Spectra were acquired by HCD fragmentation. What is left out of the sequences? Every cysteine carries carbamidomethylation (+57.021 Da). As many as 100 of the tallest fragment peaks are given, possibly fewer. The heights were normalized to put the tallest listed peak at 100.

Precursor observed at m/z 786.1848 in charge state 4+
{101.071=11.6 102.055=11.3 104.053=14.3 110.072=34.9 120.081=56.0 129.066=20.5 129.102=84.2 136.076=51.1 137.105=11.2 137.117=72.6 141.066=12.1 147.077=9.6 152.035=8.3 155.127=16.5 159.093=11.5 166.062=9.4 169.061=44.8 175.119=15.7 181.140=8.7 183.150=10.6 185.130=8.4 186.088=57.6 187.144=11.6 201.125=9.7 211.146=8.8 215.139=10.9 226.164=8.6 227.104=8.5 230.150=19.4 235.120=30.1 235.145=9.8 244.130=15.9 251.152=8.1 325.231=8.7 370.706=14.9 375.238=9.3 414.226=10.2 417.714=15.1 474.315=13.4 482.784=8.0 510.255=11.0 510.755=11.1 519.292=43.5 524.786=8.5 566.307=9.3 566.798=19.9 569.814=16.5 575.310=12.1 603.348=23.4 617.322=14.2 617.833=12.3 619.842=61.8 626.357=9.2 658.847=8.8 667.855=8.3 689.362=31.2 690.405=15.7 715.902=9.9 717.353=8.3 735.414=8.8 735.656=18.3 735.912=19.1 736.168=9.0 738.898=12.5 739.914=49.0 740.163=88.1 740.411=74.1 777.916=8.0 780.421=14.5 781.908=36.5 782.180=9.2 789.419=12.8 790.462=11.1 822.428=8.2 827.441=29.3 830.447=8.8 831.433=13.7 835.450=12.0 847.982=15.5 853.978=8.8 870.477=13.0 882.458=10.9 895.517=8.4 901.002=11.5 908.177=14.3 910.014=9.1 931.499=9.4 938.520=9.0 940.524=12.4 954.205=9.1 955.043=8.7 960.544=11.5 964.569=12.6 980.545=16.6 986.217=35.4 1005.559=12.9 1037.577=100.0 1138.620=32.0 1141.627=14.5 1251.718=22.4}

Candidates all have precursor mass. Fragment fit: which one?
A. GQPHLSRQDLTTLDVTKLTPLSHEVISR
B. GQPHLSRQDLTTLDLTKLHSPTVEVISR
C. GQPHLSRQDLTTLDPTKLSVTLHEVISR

Answer: A
How many b and y ions match? 29 for A, 17 for B and 18 for C.

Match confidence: 99%
Interpreted peaks:
m/z 1037.577: y9
m/z 740.163: y26 4+ isotope
m/z 740.411: y6
m/z 186.088: b2
m/z 739.914: y26 4+
m/z 169.061: b2-NH3
m/z 519.292: y9 2+
m/z 781.908: b14 2+
m/z 986.217: y26 3+
m/z 110.072: H immonium
m/z 1138.620: y10
m/z 235.120: int(PH)
m/z 827.441: y7
m/z 603.348: y5
m/z 1251.718: y11
m/z 566.798: b10 2+
m/z 230.150: int(TK)
m/z 569.814: y10 2+
m/z 175.119: y1
m/z 690.405: y12 2+
m/z 847.982: y15 2+
m/z 370.706: y6 2+
m/z 908.177: y24 3+
m/z 617.322: b11 2+
m/z 831.433: b15 2+
m/z 870.477: y23 3+
m/z 1005.559: y18 2+
m/z 940.524: y8
m/z 187.144: int(LT-CO)
m/z 101.071: Q immonium
m/z 102.055: E immonium
m/z 510.755: b9 2+ isotope
m/z 790.462: y14 2+
m/z 510.255: b9 2+
m/z 215.139: int(LT)
m/z 183.150: int(PL-CO)
m/z 414.226: y7 2+
m/z 201.125: int(LS)
m/z 375.238: y3
m/z 626.357: y11 2+
m/z 658.847: b12-H2O 2+
m/z 211.146: int(PL)
m/z 955.043: y17 2+
m/z 895.517: y16-H2O 2+
m/z 667.855: b12 2+
m/z 822.428: b15-H2O 2+
m/z 251.152: int(HL)